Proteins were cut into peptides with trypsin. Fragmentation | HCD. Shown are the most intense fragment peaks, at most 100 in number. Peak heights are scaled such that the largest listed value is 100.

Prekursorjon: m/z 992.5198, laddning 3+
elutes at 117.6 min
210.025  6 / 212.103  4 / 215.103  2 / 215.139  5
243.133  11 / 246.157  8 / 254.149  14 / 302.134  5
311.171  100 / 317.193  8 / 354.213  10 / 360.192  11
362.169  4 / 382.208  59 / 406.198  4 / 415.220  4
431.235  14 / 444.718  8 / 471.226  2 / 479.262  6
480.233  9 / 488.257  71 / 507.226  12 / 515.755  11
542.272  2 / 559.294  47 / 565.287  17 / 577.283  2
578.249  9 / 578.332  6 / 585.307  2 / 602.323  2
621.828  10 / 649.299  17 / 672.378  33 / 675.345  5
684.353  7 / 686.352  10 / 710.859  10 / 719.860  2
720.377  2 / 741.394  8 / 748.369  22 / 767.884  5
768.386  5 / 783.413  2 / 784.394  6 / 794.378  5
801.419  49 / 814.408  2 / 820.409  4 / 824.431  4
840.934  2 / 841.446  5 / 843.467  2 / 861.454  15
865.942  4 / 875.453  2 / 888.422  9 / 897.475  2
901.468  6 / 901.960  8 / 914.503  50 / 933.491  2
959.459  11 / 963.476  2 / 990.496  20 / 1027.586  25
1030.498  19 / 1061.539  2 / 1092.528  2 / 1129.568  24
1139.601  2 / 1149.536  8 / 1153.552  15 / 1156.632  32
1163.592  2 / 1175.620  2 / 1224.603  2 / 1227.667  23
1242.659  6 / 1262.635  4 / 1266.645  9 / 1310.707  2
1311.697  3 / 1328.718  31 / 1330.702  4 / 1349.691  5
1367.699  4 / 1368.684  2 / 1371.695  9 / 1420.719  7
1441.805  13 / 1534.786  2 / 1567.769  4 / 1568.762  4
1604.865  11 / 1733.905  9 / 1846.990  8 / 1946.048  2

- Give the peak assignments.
  215.139: internal LT | 243.133: internal LE | 246.157: y2 | 302.134: internal TAE | 317.193: y3 | 360.192: internal PVY | 406.198: internal LEY | 415.220: internal LTAE | 431.235: y4 | 471.226: y5-NH3 | 488.257: y5 | 542.272: y6-NH3 | 559.294: y6 | 672.378: y7 | 783.413: y8-H2O | 784.394: y8-NH3 | 801.419: y8 | 888.422: b9 | 897.475: y9-NH3 | 914.503: y9 | 959.459: b10 | 1027.586: y10 | 1030.498: b11 | 1129.568: b12 | 1139.601: y11-NH3 | 1156.632: y11 | 1227.667: y12 | 1242.659: b13 | 1310.707: y13-H2O | 1311.697: y13-NH3 | 1328.718: y13 | 1371.695: b14 | 1441.805: y14 | 1604.865: y15 | 1733.905: y16 | 1846.990: y17 | 1946.048: y18

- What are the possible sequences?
  1) (+42.01)-VGAGAPVYMAAVLEYLTAEILELAGNAAR (99%)

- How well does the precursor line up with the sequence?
  Calculated m/z: 992.5231; error: -3.3 ppm.

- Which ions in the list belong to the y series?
  y2, y3, y4, y5, y6, y7, y8, y9, y10, y11, y12, y13, y14, y15, y16, y17 and y18.